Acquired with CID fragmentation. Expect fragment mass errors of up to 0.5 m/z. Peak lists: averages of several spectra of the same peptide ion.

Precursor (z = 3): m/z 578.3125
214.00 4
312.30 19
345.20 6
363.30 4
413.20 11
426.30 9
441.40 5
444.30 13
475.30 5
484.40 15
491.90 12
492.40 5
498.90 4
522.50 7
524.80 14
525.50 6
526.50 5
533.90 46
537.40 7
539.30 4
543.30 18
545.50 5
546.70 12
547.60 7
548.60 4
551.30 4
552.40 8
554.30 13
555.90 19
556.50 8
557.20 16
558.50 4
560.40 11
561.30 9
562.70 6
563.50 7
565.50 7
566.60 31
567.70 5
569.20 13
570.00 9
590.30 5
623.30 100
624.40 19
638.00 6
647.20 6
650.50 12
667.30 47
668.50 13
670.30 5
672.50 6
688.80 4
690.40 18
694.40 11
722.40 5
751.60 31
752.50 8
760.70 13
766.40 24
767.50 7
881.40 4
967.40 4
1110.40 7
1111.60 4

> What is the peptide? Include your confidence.
- NVNLLIVDTQPYSTR: almost certain

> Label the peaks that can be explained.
{"b2": 214.00, "y5++": 312.30, "y3-H2O": 345.20, "y3": 363.30, "a4": 413.20, "y8++": 484.40, "b9++": 491.90, "y9-H2O++": 524.80, "y9++": 533.90, "b10-H2O++": 546.70, "b5": 554.30, "b10++": 555.90, "y10++": 590.30, "y5": 623.30, "y5 isotope": 624.40, "b6-NH3": 650.50, "b6": 667.30, "y12-H2O++": 694.40, "y6 or y13-H2O++": 751.60, "y13++": 760.70, "b7": 766.40, "b7 isotope": 767.50, "b8": 881.40, "y8": 967.40}